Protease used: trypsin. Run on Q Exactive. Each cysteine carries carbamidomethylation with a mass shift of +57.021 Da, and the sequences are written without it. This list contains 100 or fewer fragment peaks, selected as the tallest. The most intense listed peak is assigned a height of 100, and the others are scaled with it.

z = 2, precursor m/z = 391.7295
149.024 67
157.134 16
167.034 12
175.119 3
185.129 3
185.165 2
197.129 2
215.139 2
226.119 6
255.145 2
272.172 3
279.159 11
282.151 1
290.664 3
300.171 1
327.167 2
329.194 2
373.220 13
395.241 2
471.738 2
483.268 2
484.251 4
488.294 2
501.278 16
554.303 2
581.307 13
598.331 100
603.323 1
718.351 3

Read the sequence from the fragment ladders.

The uncharged mass of the precursor at m/z 391.7295 (2+) is 781.444 Da.

y series from the C-terminal end, starting value H2O + H+ (19.018):
y1 175.119: +156.101 = R
y2 272.172: +97.053 = P
y3 373.220: +101.048 = T
y4 501.278: +128.058 = Q
y5 598.331: +97.053 = P
The gap from the last y ion to the whole peptide (MH+) is 184.12, which corresponds to a gap that could be A + L/I

Combined: <184.12>PQTPR. These steps give only the mass of each gap.

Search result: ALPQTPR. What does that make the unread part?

184.12 = AL (calculated 184.121)
Peptide mass: 781.445 Da (calculated).

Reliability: 99%
Ions assigned: 157.13 = a(2); 175.12 = y(1); 185.13 = b(2); 226.12 = internal-PQ; 255.15 = y(2)-NH3; 272.17 = y(2); 290.66 = y(5)-H2O^2+; 327.17 = internal-PQT; 373.22 = y(3); 483.27 = y(4)-H2O; 484.25 = y(4)-NH3; 501.28 = y(4); 581.31 = y(5)-NH3; 598.33 = y(5)